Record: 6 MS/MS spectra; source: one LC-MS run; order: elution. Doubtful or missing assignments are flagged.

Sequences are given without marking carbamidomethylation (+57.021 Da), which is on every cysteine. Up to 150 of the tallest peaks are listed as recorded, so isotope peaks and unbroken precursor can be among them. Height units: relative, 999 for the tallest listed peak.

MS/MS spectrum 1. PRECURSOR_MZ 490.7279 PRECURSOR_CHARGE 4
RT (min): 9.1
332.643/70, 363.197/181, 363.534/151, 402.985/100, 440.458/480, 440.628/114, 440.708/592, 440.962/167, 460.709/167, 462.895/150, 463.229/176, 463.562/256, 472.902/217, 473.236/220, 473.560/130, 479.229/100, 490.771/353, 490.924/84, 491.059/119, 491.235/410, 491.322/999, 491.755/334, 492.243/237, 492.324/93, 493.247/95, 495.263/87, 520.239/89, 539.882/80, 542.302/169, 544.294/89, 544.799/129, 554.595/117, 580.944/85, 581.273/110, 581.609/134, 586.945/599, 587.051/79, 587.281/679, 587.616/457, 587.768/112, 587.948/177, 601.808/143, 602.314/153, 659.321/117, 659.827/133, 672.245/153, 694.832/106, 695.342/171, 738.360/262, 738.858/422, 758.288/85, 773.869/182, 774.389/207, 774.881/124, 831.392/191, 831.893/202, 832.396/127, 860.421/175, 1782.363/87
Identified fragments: 860.421 y8, 544.294 y10++ +VK, 363.197 y10+++, 601.808 y11++ +D, 659.321 y12++ +D, 694.832 y13++ +A, 463.562 y13+++, 738.360 y14++ +S, 773.869 y15++ +A, 831.392 y16++ +N(deam), 554.595 y16+++, 586.945 y17+++ +P, 440.458 y17++++, 758.288 b8, 363.534 y10+++ isotope, 440.708 y17++++ isotope, 440.962 y17++++ 2nd isotope, 587.281 y17+++ isotope, 587.616 y17+++ 2nd isotope, 587.948 y17+++ 3rd isotope, 602.314 y11++ isotope, 659.827 y12++ isotope, 738.858 y14++ isotope, 831.893 y16++ isotope, 832.396 y16++ 2nd isotope
Likeliest peptide: SNPN(deam)ASADDVKSHAESTTK (confidence 50%); SN(deam)PNASADDVKSHAESTTK (confidence 45%)

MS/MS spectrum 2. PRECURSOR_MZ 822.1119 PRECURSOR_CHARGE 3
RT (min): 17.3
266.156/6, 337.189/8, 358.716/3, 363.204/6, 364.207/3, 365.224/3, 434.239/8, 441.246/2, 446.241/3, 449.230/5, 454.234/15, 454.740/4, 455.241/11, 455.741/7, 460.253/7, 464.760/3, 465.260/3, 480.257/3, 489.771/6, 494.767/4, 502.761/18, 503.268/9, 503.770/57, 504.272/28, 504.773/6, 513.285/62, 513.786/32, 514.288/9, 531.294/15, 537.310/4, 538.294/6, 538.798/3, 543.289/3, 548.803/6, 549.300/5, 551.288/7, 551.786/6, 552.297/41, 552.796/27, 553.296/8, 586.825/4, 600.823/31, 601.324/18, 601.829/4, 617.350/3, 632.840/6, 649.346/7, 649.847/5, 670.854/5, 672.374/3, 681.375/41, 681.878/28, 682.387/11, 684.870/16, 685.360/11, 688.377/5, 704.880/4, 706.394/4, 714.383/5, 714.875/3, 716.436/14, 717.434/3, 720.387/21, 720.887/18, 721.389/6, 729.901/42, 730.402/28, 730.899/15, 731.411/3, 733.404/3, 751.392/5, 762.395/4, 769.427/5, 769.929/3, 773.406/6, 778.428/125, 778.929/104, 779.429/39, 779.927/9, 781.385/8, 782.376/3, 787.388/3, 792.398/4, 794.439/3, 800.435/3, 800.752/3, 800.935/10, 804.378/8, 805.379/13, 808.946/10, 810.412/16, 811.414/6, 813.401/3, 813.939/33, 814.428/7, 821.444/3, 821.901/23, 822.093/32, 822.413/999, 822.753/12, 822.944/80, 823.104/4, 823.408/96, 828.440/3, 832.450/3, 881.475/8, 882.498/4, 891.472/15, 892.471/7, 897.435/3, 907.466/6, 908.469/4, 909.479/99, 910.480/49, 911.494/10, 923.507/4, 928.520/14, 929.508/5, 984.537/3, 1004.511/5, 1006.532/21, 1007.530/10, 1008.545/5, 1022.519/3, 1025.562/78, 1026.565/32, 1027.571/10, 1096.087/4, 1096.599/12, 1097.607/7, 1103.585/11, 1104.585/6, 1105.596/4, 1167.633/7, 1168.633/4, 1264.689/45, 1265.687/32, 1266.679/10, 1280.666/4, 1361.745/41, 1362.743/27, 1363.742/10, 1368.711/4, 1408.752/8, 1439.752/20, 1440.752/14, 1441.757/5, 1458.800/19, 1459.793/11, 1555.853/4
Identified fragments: 716.436 y6, 358.716 y6++, 928.520 y8 +PD, 464.760 y8++, 1025.562 y9 +P, 513.285 y9++, 1096.599 y10 +A, 548.803 y10++, 1167.633 y11 +A, 1264.689 y12 +P, 1361.745 y13 +P, 681.375 y13++, 1458.800 y14 +P, 729.901 y14++, 1555.853 y15 +P, 778.428 y15++, 537.310 b5, 810.412 b8 +TGD, 909.479 b9 +V, 1006.532 b10 +P, 503.770 b10++, 1103.585 b11 +P, 552.297 b11++, 600.823 b12++ +P, 649.346 b13++ +P, 684.870 b14++ +A, 1439.752 b15 +A, 720.387 b15++, 814.428 y7-NH3, 1008.545 y9-NH3, 672.374 y13-H2O++, 769.427 y15-H2O++, 792.398 b8-H2O, 891.472 b9-H2O, 446.241 b9-H2O++, 494.767 b10-H2O++, 543.289 b11-H2O++, 1280.666 b13-NH3, 337.189 int. PPAA, 363.204 int. PPPA, 434.239 int. PPPAA, 460.253 int. PPPPA, 531.294 int. PPPPAA, 364.207 int. PPPA isotope, 504.272 b10++ isotope, 504.773 b10++ 2nd isotope, 513.786 y9++ isotope, 514.288 y9++ 2nd isotope, 549.300 y10++ isotope, 552.796 b11++ isotope, 553.296 b11++ 2nd isotope, 601.324 b12++ isotope, 601.829 b12++ 2nd isotope, 649.847 b13++ isotope, 681.878 y13++ isotope, 717.434 y6 isotope, 720.887 b15++ isotope, 721.389 b15++ 2nd isotope, 730.402 y14++ isotope, 730.899 y14++ 2nd isotope, 769.929 y15-H2O++ isotope, 778.929 y15++ isotope, 779.429 y15++ 2nd isotope, 779.927 y15++ 3rd isotope, 811.414 b8 isotope, 892.471 b9-H2O isotope, 910.480 b9 isotope, 1007.530 b10 isotope, 1026.565 y9 isotope, 1027.571 y9 2nd isotope, 1097.607 y10 isotope, 1104.585 b11 isotope, 1105.596 b11 2nd isotope, 1168.633 y11 isotope, 1265.687 y12 isotope, 1362.743 y13 isotope, 1363.742 y13 2nd isotope, 1440.752 b15 isotope, 1441.757 b15 2nd isotope, 1459.793 y14 isotope
Likeliest peptide: KHASLTGDVPPPPAAPPDVK(me)AEQK (confidence 60%); KHASLTGDVPPPPAAPPDVKAE(me)QK (confidence 20%); KHASLTGDVPPPPAAPPDVKAEQK(me) (confidence 5%)

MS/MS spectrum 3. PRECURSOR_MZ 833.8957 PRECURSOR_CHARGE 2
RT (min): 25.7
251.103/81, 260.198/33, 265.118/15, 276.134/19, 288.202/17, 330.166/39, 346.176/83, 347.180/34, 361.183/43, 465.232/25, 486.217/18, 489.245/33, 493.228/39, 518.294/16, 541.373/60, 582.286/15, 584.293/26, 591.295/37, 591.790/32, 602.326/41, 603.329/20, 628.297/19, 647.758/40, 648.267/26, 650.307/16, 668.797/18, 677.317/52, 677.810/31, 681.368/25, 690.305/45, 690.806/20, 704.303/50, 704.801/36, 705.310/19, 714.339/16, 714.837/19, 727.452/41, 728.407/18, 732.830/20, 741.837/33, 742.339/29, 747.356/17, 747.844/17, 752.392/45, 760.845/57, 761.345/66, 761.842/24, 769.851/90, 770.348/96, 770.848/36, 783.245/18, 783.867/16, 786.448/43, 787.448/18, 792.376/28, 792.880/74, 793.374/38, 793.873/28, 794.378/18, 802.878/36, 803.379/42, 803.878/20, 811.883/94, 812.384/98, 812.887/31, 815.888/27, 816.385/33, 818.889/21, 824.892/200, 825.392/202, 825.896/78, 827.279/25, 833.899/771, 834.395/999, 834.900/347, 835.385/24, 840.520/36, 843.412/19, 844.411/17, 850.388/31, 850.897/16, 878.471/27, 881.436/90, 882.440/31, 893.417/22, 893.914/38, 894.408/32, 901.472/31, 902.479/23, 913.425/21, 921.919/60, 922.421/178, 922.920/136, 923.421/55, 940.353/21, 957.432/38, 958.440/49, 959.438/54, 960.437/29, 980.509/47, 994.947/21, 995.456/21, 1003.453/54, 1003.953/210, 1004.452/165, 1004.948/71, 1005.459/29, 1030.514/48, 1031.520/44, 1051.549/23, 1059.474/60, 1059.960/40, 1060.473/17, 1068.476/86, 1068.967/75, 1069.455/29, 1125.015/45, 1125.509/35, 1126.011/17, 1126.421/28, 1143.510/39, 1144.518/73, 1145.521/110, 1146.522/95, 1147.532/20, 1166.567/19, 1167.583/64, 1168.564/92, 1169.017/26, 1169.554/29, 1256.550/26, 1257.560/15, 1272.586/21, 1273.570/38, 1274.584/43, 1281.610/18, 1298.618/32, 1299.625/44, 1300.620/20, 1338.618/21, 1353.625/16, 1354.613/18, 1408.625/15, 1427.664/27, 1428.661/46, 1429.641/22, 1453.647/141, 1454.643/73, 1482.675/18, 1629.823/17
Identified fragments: 260.198 y2 +LK, 541.373 y5 +PAI, 840.520 y8 +IGE, 591.295 y11++ +TSD(ca), 1353.625 y13 +GD, 677.317 y13++, 1482.675 y14 +E, 741.837 y14++, 486.217 b5, 827.279 b8 +TSD(ca), 940.353 b9 +I, 1126.421 b11 +GE, 582.286 y11-H2O++, 668.797 y13-NH3++, 732.830 y14-H2O++, 824.892 parent-H2O++, 833.899 parent++, 742.339 y14++ isotope, 825.392 parent-H2O++ isotope, 825.896 parent-H2O++ 2nd isotope, 834.395 parent++ isotope, 834.900 parent++ 2nd isotope
Likeliest peptide: ALEGDTSDIGEPAILK with a calcium ion in place of two protons (+37.947 Da) (unlocalised) (confidence 40%)

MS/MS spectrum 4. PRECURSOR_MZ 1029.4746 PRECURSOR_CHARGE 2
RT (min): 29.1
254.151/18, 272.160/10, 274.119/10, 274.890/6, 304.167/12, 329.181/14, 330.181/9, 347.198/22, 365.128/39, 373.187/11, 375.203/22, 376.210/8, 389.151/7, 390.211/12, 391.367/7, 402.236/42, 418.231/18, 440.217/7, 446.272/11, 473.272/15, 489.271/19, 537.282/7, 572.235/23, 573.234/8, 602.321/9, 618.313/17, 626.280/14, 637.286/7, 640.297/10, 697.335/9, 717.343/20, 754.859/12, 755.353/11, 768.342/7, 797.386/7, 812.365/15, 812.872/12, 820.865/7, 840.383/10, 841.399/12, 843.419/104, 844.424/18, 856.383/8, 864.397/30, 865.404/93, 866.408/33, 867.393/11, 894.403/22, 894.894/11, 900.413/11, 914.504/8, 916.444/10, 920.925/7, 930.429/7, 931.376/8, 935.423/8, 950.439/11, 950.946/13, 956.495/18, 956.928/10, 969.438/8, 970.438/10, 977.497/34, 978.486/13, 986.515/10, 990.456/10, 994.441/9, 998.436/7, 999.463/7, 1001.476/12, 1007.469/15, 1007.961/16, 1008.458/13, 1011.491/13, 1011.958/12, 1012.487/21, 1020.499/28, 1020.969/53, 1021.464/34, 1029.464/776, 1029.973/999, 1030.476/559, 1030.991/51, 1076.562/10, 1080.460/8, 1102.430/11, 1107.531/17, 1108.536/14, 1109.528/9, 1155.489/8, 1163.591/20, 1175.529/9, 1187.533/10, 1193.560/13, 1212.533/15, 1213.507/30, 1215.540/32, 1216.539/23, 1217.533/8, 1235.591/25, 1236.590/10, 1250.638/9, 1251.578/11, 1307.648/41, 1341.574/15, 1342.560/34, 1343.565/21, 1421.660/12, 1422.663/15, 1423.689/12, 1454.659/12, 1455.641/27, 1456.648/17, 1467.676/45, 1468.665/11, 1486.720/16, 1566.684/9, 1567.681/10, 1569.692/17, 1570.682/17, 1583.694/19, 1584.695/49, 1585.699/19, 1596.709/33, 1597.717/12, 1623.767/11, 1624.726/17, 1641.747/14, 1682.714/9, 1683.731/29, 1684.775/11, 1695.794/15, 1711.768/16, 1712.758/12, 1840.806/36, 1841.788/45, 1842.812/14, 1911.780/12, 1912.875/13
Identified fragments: 347.198 y3 +EAK, 418.231 y4 +A, 489.271 y5 +A, 640.297 y6 +E(na), 768.342 y8 +GA, 865.404 y9 +P, 978.486 y10 +I, 1107.531 y11 +E, 1235.591 y12 +Q, 1421.660 y13 +W, 754.859 y14++ +S, 812.365 y15++ +D, 950.439 y17++ +LY, 272.160 b3 +GTL, 637.286 b6 +YDS, 1080.460 b9 +WQE, 1193.560 b10 +I, 1569.692 b14, 1711.768 b16 +AA, 1840.806 b17 +E, 329.181 y3-H2O, 254.151 b3-H2O, 1175.529 b10-H2O, 1020.969 parent-NH3++, 812.872 y15++ isotope, 866.408 y9 isotope, 950.946 y17++ isotope, 1021.464 parent-NH3++ isotope, 1108.536 y11 isotope, 1236.590 y12 isotope, 1422.663 y13 isotope, 1570.682 b14 isotope, 1712.758 b16 isotope
Likeliest peptide: GTLYDSWQEIPGAEAAEAK, carrying a sodium ion in place of a proton (+21.982 Da) at an undetermined site (confidence 90%)

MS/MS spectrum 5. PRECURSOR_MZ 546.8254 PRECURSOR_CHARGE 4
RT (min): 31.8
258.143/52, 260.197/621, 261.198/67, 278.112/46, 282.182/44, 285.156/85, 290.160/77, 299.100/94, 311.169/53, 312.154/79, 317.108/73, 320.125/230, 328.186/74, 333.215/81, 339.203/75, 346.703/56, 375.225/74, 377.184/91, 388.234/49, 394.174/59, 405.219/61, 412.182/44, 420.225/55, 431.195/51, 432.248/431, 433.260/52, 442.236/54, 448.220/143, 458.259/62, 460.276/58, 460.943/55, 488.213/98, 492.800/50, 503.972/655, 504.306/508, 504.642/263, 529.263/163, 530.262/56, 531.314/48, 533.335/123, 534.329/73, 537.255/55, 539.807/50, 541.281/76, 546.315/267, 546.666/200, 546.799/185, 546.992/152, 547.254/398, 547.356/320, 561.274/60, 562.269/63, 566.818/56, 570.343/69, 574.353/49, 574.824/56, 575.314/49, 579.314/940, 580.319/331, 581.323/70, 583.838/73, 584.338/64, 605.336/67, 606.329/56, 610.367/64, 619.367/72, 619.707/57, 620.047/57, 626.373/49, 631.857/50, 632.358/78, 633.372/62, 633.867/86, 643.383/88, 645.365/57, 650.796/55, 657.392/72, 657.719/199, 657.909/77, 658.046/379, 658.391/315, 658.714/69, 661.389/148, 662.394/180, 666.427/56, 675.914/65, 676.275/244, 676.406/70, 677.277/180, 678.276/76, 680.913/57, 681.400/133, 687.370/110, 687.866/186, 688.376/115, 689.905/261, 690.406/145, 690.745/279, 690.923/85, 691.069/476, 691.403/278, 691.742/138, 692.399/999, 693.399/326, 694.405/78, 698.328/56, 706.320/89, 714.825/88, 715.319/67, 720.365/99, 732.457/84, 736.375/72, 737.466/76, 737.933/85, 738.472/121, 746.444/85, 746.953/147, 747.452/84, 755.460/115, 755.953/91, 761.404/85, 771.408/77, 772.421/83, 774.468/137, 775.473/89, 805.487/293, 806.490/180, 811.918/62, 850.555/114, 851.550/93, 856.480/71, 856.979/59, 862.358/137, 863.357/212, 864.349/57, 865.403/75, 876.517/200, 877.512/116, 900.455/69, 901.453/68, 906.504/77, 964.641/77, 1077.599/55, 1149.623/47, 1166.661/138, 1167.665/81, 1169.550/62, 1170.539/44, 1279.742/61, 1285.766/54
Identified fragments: 260.197 y2 +LK, 375.225 y3 +D, 432.248 y4 +G, 579.314 y5 +F, 290.160 y5++, 692.399 y6 +L, 346.703 y6++, 805.487 y7 +L, 876.517 y8 +A, 1285.766 y12, 643.383 y12++, 619.367 y17+++, 657.719 y18+++ +D, 690.745 y19+++ +V, 328.186 b3 +LVD, 442.236 b4 +N, 529.263 b5 +S, 689.905 b13++, 460.276 b13+++, 746.444 b14++ +L, 680.913 b13-H2O++, 681.400 b13-NH3++, 737.933 b14-NH3++, 282.182 int. PLA, 299.100 int. DNS-H2O, 317.108 int. DNS, 320.125 int. FGD, 261.198 y2 isotope, 530.262 b5 isotope, 580.319 y5 isotope, 581.323 y5 2nd isotope, 619.707 y17+++ isotope, 620.047 y17+++ 2nd isotope, 690.406 b13++ isotope, 693.399 y6 isotope, 694.405 y6 2nd isotope, 806.490 y7 isotope
Likeliest peptide: LVDNSLKKPLAQALLFGDLK with an M+1 precursor (confidence 99%)
Mods: none
Elemental formula: C101H171N25O28
Intensity explained: 36%
Bonds covered: 13 of 19
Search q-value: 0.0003
Order taken from the database: L6-K8, P9-Q12, L19-K20

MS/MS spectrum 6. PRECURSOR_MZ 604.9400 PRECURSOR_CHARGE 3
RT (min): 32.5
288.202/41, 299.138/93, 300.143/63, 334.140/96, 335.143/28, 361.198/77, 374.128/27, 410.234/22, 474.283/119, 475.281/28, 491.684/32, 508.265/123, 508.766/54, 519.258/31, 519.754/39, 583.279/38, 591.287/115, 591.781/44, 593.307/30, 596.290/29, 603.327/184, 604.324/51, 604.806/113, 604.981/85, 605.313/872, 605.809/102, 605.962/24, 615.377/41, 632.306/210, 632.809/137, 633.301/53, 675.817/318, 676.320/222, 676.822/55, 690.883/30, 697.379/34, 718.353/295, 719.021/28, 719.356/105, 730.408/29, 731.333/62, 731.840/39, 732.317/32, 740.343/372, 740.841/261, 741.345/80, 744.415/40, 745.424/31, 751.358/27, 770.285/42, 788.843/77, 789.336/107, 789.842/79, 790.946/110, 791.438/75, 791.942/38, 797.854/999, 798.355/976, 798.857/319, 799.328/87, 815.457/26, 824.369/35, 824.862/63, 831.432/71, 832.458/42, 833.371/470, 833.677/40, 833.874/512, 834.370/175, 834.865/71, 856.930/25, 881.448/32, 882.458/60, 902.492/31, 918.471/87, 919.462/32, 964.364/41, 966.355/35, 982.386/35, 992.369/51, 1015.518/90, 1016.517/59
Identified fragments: 361.198 y2 +WR, 474.283 y3 +L, 603.327 y4 +E, 718.353 y5 +D, 831.432 y6 +L, 918.471 y7 +S, 1015.518 y8 +P, 508.265 y8++, 632.306 y10++ +PE(na), 675.817 y11++ +S, 740.343 y12++ +E, 797.854 y13++ +D, 833.371 y14++ +A, 334.140 b3 +FAD, 982.386 b9, 731.333 y12-H2O++, 788.843 y13-H2O++, 789.336 y13-NH3++, 824.369 y14-H2O++, 824.862 y14-NH3++, 964.364 b9-H2O, 335.143 b3 isotope, 508.766 y8++ isotope, 604.324 y4 isotope, 632.809 y10++ isotope, 676.320 y11++ isotope, 676.822 y11++ 2nd isotope, 719.356 y5 isotope, 731.840 y12-H2O++ isotope, 740.841 y12++ isotope, 741.345 y12++ 2nd isotope, 789.842 y13-NH3++ isotope, 798.355 y13++ isotope, 798.857 y13++ 2nd isotope, 833.874 y14++ isotope, 834.370 y14++ 2nd isotope, 834.865 y14++ 3rd isotope, 1016.517 y8 isotope
Likeliest peptide: FADESPEPSLDELWR, carrying a sodium ion in place of a proton (+21.982 Da) at an undetermined site (confidence 90%)

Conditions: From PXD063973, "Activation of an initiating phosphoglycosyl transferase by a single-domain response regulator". Origin (species): Myxococcus xanthus DK 1622. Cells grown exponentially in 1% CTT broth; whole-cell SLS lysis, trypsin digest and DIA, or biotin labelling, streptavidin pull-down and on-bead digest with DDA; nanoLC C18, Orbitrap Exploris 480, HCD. The sample: strain: DK1622 background; material: cells. Cleavage enzyme: trypsin. The instrument was Orbitrap Exploris 480, and the fragmentation method was HCD.